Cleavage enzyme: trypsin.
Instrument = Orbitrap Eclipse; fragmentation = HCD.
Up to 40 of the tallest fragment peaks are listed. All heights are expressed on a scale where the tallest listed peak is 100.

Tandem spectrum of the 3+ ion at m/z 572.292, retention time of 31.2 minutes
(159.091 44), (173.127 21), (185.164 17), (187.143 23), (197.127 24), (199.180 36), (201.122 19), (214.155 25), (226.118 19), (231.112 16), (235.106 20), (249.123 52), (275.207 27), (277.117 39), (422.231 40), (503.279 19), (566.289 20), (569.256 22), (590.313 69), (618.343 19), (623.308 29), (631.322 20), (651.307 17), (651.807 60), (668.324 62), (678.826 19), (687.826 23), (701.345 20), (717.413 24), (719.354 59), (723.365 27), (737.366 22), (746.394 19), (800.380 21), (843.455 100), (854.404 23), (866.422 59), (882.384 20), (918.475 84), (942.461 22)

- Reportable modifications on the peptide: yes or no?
  No modifications to list.

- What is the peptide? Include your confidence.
  QIVETDWPQEVDKK
Confidence: 99%

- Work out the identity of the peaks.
  - y7, 843.455
- b6-H2O, 668.324
- immonium W, 159.091
- y7^2, 422.231
- y10^2, 623.308
- y2, 275.207
- a2, 214.155
- b7-H2O, 854.404
- y11^2, 687.826
- int. PQEVD, 569.256
- y12^2, 737.366
- prec-H2O^3, 566.289
- y11-H2O^2, 678.826
- y5, 618.343
- y6, 746.394

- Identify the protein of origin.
  Chitin synthase 2 (CHS2, P14180), residues 828 to 841.

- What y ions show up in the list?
  y2, y5, y6, y7, y10, y11 and y12.

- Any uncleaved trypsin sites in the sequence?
  1 (after K13).